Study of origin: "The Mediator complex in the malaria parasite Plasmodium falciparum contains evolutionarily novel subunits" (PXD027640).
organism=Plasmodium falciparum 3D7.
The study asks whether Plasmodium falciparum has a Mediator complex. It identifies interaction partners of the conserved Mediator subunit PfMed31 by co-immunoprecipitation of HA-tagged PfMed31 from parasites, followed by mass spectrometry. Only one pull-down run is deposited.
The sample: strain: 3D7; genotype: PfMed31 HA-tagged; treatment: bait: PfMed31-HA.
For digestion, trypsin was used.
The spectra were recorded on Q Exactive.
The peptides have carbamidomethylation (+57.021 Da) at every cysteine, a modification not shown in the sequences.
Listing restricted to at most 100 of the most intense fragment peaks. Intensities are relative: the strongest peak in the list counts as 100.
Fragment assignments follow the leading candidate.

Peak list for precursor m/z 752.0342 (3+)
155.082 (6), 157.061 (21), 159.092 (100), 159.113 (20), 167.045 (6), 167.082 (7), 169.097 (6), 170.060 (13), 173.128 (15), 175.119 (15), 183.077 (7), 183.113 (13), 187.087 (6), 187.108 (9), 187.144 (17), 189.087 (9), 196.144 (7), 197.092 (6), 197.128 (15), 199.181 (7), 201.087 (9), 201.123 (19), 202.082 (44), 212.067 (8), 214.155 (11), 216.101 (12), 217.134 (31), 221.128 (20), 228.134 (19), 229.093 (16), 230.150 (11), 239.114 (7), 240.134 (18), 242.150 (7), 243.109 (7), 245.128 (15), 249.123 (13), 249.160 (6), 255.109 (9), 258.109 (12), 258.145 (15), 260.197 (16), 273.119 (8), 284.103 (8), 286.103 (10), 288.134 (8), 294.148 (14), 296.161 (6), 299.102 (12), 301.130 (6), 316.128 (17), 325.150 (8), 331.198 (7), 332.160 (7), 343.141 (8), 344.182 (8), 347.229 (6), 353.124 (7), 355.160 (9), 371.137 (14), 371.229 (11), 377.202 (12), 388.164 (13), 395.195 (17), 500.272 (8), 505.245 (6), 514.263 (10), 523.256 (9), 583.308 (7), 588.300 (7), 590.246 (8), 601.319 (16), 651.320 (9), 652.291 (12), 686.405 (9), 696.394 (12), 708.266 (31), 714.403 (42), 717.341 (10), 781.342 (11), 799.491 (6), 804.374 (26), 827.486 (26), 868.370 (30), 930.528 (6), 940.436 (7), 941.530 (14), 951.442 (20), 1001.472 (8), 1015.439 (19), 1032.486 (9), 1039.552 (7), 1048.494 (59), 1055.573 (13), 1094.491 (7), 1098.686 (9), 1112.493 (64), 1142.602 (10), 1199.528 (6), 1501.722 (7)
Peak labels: y9 (1112.493); y9-CH4SO (1048.494); b6 (714.403); y7 (868.370); y7-CH4SO (804.374); b7 (827.486); y8-CH4SO (951.442); y8 (1015.439); b2-H2O (240.134); y3 (395.195); b5 (601.319); b2 (258.145); y2 (294.148); b8 (941.530); b9 (1055.573); y5 (652.291); b6-H2O (696.394); a2 (230.150); y6 (781.342); b3 (371.229); y6-CH4SO (717.341); b10 (1142.602); a6 (686.405); y4 (523.256); internal-PFSEE (590.246); internal-LET (344.182); b4 (500.272); b5-H2O (583.308); y5-CH4SO (588.300); y3-CH4SO (331.198); y9-H2O (1094.491); internal-SPF (332.160); y10 (1199.528); y4-H2O (505.245); a7 (799.491)
Likeliest peptide: KELETILNNSPFSEEQTM[Oxidation]K
Reliability: firm
Formula: C96H156N24O36S | Monoisotopic mass: 2253.0835 Da | Precursor error: -1.2 ppm | Share of listed intensity explained: 40% | Backbone bonds with an ion: 16 of 18 | Protein's organism: Plasmodium falciparum | Residues the ladder does not order: K1-E2, M18-K19